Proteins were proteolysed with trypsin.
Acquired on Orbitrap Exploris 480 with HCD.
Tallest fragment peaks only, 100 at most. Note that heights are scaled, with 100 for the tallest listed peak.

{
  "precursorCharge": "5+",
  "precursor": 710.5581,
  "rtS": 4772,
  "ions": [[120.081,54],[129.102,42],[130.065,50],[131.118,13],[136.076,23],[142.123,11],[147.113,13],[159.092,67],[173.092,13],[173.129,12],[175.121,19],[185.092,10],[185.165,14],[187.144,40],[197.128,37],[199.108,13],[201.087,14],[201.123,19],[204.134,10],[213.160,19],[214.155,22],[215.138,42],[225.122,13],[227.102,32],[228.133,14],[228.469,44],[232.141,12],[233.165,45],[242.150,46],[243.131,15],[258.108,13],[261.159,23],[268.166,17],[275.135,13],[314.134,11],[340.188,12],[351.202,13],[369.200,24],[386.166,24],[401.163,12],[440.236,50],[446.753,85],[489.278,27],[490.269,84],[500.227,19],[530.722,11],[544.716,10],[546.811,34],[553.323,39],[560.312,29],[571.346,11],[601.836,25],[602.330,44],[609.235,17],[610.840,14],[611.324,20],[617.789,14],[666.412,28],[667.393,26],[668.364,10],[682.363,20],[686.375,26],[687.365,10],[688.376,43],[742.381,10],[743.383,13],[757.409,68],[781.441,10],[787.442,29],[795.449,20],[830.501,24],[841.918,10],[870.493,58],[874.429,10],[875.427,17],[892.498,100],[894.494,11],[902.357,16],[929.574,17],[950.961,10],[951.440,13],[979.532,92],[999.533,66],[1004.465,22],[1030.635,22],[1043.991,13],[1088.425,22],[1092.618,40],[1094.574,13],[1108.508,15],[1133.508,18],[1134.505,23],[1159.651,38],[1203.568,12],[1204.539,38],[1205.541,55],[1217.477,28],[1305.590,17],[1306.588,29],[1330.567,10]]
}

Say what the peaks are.
159.092 Imm-W | 173.092 int AE-CO | 173.129 int SL-CO | 175.121 y1 | 185.092 int SP | 199.108 int EP-CO | 201.087 int AE | 201.123 int SL | 214.155 int LQ-CO | 227.102 int EP | 232.141 y2 | 242.150 int LQ | 314.134 int SPE | 340.188 int LEP | 369.200 y3 | 440.236 y4 | 446.753 y8++ | 490.269 y9++ | 546.811 y10++ | 553.323 y5 | 571.346 b5 | 601.836 y11-H2O++ | 602.330 y11-NH3++ | 610.840 y11++ | 666.412 y6 | 667.393 y12++ | 668.364 b6-H2O | 686.375 b6 | 757.409 b7 | 795.449 y7 | 841.918 b15++ | 870.493 b8 | 892.498 y8 | 950.961 b17++ | 979.532 y9 | 999.533 b9 | 1043.991 b18++ | 1092.618 y10 | 1108.508 b19++

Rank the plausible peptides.
  KLESLDALEPEEKAEDCWELQISPELLAHGR (confidence 99%)

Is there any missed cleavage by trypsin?
The number of missed sites is 2: after K1 and K13.

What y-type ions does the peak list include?
y1, y2, y3, y4, y5, y6, y7, y8, y9, y10, y11 and y12.